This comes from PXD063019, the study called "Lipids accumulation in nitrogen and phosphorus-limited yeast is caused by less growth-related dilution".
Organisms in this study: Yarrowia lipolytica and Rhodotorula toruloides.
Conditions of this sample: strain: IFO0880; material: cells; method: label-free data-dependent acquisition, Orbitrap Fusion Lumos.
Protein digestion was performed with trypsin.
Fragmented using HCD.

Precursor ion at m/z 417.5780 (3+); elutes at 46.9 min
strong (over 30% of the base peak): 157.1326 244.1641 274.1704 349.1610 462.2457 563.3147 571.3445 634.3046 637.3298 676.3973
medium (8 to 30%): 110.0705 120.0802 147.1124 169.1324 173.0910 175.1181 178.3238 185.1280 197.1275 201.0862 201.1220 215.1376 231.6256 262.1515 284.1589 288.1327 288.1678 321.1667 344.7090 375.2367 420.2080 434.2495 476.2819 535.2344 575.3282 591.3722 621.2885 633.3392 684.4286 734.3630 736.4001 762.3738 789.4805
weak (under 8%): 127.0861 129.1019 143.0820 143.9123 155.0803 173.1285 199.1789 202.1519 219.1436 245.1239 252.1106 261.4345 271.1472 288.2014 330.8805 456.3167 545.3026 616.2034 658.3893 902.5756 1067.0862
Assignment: PGGHLILSTISR (prob. 0.99)
Modified residues: none | Molecular formula: C55H95N17O16 | Calculated monoisotopic mass: 1249.7143 Da | Share of listed intensity explained: 52% | Bonds covered: 9 of 11 | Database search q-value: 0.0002
Labelled peaks:
- immonium H, 110.0705
- a2, 127.0861
- b2, 155.0803
- LS-CO internal, 173.1285
- y1, 175.1181
- TI-H2O internal, 197.1275
- LS internal, 201.1220
- TI internal, 215.1376
- b5++, 231.6256
- y2-NH3, 245.1239
- GGH internal, 252.1106
- y2, 262.1515
- b6++, 288.1678
- a4, 321.1667
- b7++, 344.7090
- b4, 349.1610
- y3, 375.2367
- a5, 434.2495
- b5, 462.2457
- y4, 476.2819
- y5-H2O, 545.3026
- y5, 563.3147
- b6, 575.3282
- y6-H2O, 658.3893
- y6, 676.3973
- y7, 789.4805
- y8, 902.5756